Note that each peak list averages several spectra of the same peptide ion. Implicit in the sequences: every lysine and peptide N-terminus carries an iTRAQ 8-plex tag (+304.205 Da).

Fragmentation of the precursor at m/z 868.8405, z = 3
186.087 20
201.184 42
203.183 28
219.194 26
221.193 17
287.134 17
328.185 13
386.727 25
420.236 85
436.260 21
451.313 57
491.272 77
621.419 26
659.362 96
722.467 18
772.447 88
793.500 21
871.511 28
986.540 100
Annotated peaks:
451.313  y1 +K
621.419  y3 +GI
722.467  y4 +T
793.500  y5 +A
420.236  b1 +D
491.272  b2 +A
659.362  b4 +PA
772.447  b5 +L
871.511  b6 +V
986.540  b7 +D
186.087  GQ internal
287.134  TGQ internal
328.185  LVD internal
Peptide: DAPALVDLATGQEILATGIK
Reliability: 0.99
PTMs: only the fixed ones
Monoisotopic mass: 2603.4995 Da
Matched intensity: 80%
Backbone bonds with an ion: 10 of 19
Residues whose order the peaks leave open: P3-A4, L8-L15, G18-I19

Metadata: Sampled organism(s): Arabidopsis thaliana. Fragmentation: HCD.